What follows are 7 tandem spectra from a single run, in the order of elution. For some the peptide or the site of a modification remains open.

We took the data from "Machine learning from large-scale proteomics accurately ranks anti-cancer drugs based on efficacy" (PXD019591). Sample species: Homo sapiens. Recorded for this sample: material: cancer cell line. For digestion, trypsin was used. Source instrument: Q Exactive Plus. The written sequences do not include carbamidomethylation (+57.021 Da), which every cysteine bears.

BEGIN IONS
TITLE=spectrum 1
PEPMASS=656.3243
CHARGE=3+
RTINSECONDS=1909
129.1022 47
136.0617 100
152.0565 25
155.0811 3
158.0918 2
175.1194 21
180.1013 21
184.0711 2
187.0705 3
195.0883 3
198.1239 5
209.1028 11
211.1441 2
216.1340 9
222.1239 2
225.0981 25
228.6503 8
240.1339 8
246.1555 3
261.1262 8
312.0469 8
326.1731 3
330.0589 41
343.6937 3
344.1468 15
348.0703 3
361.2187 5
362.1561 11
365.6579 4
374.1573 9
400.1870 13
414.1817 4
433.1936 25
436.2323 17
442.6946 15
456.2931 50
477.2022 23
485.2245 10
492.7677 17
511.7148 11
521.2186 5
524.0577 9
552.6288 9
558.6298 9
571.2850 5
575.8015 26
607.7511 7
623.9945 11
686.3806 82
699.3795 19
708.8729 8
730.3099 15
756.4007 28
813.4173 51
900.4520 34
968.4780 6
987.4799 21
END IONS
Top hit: KQQSIAGS(ph)ADSKPIDVSR (0.40); or KQQSIAGSADS(ph)KPIDVSR (0.35); or KQQS(ph)IAGSADSKPIDVSR (0.15)
Precursor neutral mass: 1965.951 Da
Peak annotations (best match): 158.09 y1-NH3, 175.12 y1, 240.13 b2-NH3, 343.69 y6++, 361.22 y3, 686.38 y6, 699.38 y14-H3PO4++, 968.48 b10-H3PO4

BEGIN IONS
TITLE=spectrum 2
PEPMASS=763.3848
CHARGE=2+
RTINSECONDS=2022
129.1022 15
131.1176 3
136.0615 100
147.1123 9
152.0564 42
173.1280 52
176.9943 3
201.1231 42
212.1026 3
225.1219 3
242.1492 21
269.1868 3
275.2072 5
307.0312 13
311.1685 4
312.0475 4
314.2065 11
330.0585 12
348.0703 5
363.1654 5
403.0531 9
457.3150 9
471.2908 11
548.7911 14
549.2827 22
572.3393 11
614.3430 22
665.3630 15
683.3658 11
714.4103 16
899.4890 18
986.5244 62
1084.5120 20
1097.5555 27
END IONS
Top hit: SIIQSAQQDS(ph)IKK (0.99)
Elemental formula: C61H109N18O25P
Precursor neutral mass: 1524.755 Da
Residues whose order the peaks leave open: S1-I2, Q4-I11
Peak annotations: 129.10 y1-H2O, 147.11 y1, 173.13 a2, 201.12 b2, 242.15 internal IQ, 275.21 y2, 314.21 b3, 457.32 y4-H3PO4, 572.34 y5-H3PO4, 614.34 y11-H3PO4++, 899.49 y8-H3PO4, 986.52 y9-H3PO4

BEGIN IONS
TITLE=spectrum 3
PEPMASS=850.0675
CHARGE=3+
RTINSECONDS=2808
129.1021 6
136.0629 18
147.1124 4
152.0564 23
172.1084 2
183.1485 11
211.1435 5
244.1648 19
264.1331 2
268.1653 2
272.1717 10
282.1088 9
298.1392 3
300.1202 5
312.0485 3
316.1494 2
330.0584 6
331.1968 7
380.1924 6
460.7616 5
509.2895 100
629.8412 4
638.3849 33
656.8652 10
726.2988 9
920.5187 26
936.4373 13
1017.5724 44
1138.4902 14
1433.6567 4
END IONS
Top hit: DSPLGPCRGES(ph)PPTPPGQPPISPK (0.85); or DS(ph)PLGPCRGESPPTPPGQPPISPK (0.05)
Elemental formula: C107H171N30O38PS
Precursor neutral mass: 2547.181 Da
Residues whose order the peaks leave open: D1-P3, L4-S11, P12-T14, P16-Q18, P19-I21
Peak annotations (best match): 129.10 y1-H2O, 147.11 y1, 183.15 internal PL-CO, 211.14 internal PL, 244.16 y2, 268.17 internal PLG, 282.11 b3-H2O, 300.12 b3, 331.20 y3, 380.19 internal PPGQ, 460.76 y9++, 509.29 y10++, 638.38 y6, 656.87 y13++, 920.52 y9, 1017.57 y10, 1138.49 b11-H3PO4, 1433.66 b14-H3PO4

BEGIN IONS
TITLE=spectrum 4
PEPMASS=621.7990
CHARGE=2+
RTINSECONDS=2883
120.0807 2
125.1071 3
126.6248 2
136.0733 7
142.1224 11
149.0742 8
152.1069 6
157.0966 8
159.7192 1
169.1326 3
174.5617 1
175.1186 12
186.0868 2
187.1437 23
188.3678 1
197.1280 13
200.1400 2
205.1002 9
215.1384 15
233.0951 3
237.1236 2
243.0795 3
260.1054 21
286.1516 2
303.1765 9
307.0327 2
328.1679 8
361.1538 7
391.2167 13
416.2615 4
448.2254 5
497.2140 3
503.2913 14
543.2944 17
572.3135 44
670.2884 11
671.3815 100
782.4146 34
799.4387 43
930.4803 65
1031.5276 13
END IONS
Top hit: LTMQVS(ph)SLQR (0.95)
Elemental formula: C48H88N15O19PS
Precursor neutral mass: 1241.583 Da
Residues whose order the peaks leave open: L1-T2, M3-V5
Peak annotations: 175.12 y1, 187.14 a2, 197.13 b2-H2O, 205.10 internal TM-CO, 215.14 b2, 233.10 internal TM, 260.11 internal MQ, 286.15 y2-NH3, 303.18 y2, 328.17 b3-H2O, 361.15 internal TMQ, 416.26 y3, 503.29 y4, 572.31 y5-H3PO4, 670.29 y5, 671.38 y6-H3PO4, 799.44 y7-H3PO4, 930.48 y8-H3PO4, 1031.53 y9-H3PO4

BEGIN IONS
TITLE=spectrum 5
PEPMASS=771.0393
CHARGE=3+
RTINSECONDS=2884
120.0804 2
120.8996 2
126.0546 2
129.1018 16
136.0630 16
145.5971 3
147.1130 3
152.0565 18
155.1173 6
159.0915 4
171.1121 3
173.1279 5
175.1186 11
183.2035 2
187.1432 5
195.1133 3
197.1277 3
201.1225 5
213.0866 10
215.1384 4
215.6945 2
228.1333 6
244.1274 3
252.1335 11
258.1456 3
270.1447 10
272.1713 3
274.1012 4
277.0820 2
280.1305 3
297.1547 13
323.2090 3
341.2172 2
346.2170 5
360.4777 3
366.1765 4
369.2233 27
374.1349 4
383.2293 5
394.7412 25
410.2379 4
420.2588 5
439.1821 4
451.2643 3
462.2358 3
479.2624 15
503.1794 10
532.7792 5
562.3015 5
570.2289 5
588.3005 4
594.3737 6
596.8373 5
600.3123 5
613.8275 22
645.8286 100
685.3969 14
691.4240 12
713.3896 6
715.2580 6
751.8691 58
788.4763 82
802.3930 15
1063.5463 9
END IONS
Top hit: LSS(ph)LNLTPDPEM(ox)EPPPKPPR (0.90); or LS(ph)SLNLTPDPEM(ox)EPPPKPPR (0.05); or LSSLNLT(ph)PDPEM(ox)EPPPKPPR (0.05)
Elemental formula: C98H160N25O35PS
Precursor neutral mass: 2310.096 Da
Residues whose order the peaks leave open: L1-S2, S3-L6, P8-D9, P10-E11, M12-E13, P16-K17
Peak annotations (best match): 173.13 a2, 175.12 y1, 187.14 internal LT-CO, 195.11 internal PP, 197.13 internal LT-H2O, 201.12 b2, 213.09 internal PD, 215.14 internal LT, 228.13 internal LN, 270.14 b3-H3PO4, 272.17 y2, 323.21 internal PPK, 341.22 internal LNL, 346.22 y6++, 369.22 y3, 374.13 internal PEM(ox), 383.23 b4-H3PO4, 394.74 y7++, 420.26 internal PPPK, 439.18 internal PDPE, 503.18 internal PEM(ox)E, 532.78 y9++, 588.30 y10-H2O++, 594.37 y5, 613.83 y11-CH4SO++, 645.83 y11++, 691.42 y6, 715.26 internal PDPEM(ox)E, 751.87 y13++, 788.48 y7, 802.39 y14++

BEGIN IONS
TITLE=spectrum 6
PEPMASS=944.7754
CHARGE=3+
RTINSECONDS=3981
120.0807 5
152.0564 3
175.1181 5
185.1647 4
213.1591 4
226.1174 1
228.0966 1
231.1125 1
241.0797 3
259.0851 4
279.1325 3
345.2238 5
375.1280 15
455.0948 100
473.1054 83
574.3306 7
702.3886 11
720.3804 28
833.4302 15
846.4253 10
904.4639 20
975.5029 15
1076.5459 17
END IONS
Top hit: LVAS(ph)LQDSSLEEEQFTAAMQTQGLR (0.40); or LVASLQDSS(ph)LEEEQFTAAMQTQGLR (0.25); or LVASLQDS(ph)SLEEEQFTAAMQTQGLR (0.25)
Precursor neutral mass: 2831.304 Da
Peak annotations (best match): 120.08 Imm-F, 175.12 y1, 185.16 a2, 213.16 b2, 345.22 y3, 574.33 y5, 702.39 y6, 833.43 y7, 904.46 y8, 975.50 y9, 1076.55 y10

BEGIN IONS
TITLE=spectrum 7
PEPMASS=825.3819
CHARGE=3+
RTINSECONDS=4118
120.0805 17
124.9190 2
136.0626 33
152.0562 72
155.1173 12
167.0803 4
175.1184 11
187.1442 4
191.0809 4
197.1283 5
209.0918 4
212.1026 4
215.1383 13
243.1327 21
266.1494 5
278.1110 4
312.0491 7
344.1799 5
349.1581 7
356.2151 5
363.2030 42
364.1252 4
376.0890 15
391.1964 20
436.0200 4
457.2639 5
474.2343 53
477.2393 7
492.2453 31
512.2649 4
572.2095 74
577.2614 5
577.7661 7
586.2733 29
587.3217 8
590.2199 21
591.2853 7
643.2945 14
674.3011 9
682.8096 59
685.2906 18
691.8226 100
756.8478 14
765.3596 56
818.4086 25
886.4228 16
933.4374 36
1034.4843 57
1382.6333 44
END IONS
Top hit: (pyro)-QPS(ph)LTLELFPNHTDNLNSSQR (0.99)
Elemental formula: C103H161N30O39P
Precursor neutral mass: 2473.124 Da
Residues whose order the peaks leave open: Q1-P2, L4-T5, E7-L8, N15-L16, S18-Q20
Peak annotations: 120.08 Imm-F, 175.12 y1, 187.14 internal LT-CO, 191.08 b2-H2O, 197.13 internal LT-H2O, 209.09 b2, 212.10 internal PN, 215.14 internal LT, 243.13 internal LE, 278.11 b3-H3PO4, 344.18 internal TLE, 349.16 internal PNH, 356.22 internal LEL, 376.09 b3, 391.20 b4-H3PO4, 457.26 internal LTLE, 477.24 y4, 492.25 b5-H3PO4, 572.21 b5-H2O, 577.77 y10-NH3++, 586.27 y10++, 590.22 b5, 591.29 y5, 643.29 y11++, 682.81 y12-H2O++, 685.29 b6-H2O, 691.82 y12++, 756.85 y13-NH3++, 765.36 y13++, 818.41 y7, 886.42 y15++, 933.44 y8, 1034.48 y9, 1382.63 y12